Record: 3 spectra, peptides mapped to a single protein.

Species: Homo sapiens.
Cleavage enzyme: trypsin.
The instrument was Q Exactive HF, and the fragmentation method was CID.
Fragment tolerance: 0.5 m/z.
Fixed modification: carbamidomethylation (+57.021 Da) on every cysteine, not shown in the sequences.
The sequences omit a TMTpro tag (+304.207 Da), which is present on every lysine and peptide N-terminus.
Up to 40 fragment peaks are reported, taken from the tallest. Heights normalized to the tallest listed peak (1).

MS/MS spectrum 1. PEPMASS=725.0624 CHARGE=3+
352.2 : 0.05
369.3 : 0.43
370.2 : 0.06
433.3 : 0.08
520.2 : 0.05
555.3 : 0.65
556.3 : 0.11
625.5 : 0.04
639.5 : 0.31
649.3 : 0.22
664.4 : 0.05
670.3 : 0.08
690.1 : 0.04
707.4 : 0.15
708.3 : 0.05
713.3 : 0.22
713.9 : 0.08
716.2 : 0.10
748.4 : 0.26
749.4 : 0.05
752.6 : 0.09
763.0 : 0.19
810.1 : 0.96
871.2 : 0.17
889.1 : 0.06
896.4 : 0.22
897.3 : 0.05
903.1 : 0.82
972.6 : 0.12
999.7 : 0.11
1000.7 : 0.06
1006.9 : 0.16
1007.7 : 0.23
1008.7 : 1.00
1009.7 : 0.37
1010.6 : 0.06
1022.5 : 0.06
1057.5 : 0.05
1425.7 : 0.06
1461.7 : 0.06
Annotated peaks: 369.3 is y3 +PPR, 555.3 is y5 +GE, 670.3 is y6 +D, 896.4 is y8 +PE, 1425.7 is y10 +PK, 713.3 is y10^2, 763.0 is y11^2 +V, 871.2 is y13^2 +SE, 433.3 is b1 +Q, 520.2 is b2 +S, 649.3 is b3 +E, 748.4 is b4 +V, 639.5 is b6^2 +PK, 752.6 is b8^2 +PE, 810.1 is b9^2 +D, 903.1 is b11^2 +GE, 352.2 is y3-NH3, 370.2 is y3 13C, 556.3 is y5 13C, 749.4 is b4 13C, 897.3 is y8 13C
Candidate sequences:
  QSEVPKPEDGEPPR - near certain, 99%

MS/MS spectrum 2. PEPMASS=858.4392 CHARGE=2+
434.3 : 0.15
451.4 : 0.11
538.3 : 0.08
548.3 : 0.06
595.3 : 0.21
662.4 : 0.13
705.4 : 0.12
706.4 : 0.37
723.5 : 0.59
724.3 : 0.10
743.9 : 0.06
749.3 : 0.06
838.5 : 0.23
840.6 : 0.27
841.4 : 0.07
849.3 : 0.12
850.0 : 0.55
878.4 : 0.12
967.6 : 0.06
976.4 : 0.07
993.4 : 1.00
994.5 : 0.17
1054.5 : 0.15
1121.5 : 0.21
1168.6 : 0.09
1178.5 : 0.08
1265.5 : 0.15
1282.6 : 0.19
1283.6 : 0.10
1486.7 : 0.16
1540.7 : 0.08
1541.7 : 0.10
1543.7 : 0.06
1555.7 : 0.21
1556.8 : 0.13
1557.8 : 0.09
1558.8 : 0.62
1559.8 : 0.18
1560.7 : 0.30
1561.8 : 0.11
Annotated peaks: 451.4 is y1 +K, 538.3 is y2 +S, 595.3 is y3 +G, 723.5 is y4 +Q, 838.5 is y5 +D, 967.6 is y6 +E, 1054.5 is y7 +S, 1168.6 is y8 +N, 1282.6 is y9 +N, 434.3 is b1 +E, 548.3 is b2 +N, 662.4 is b3 +N, 749.3 is b4 +S, 878.4 is b5 +E, 993.4 is b6 +D, 1121.5 is b7 +Q, 1178.5 is b8 +G, 1265.5 is b9 +S, 705.4 is y4-H2O, 706.4 is y4-NH3, 976.4 is b6-NH3, 849.3 is prec-H2O^2, 724.3 is y4 13C, 994.5 is b6 13C, 1283.6 is y9 13C
Candidate sequences:
  ENNSEDQGSK - near certain, 99%

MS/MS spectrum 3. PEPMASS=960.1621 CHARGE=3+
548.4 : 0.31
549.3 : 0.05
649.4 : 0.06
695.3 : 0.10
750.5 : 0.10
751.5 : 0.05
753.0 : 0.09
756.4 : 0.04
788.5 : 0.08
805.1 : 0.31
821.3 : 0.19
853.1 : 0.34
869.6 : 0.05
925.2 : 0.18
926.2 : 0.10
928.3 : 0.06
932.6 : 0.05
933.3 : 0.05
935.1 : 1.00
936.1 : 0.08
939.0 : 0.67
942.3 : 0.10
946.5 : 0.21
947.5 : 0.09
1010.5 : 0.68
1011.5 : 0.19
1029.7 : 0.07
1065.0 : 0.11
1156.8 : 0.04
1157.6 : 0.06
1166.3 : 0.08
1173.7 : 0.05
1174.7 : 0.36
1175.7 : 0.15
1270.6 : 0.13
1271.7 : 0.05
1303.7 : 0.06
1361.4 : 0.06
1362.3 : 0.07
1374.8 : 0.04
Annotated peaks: 548.4 is y2 +PK, 649.4 is y3 +T, 750.5 is y4 +T, 821.3 is y5 +A, 1174.7 is y8 +PQQ, 1303.7 is y9 +E, 1374.8 is y10 +A, 756.4 is y11^2 +H, 805.1 is y12^2 +P, 935.1 is y14^2 +PY, 1010.5 is b6, 1270.6 is b8 +PY, 753.0 is b10^2 +PH, 788.5 is b11^2 +A, 853.1 is b12^2 +E, 1029.7 is b15^2 +PQQ, 1166.3 is b18^2 +ATT, 932.6 is y6-NH3, 1065.0 is b16^2 or y17^2, 549.3 is y2 13C, 1011.5 is b6 13C, 1175.7 is y8 13C, 1271.7 is b8 13C
Candidate sequences:
  M(+15.99)LWGSDPYPHAEPQQATTPK - near certain, 98%

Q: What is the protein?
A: Protein PRRC2C (PRRC2C, Q9Y520).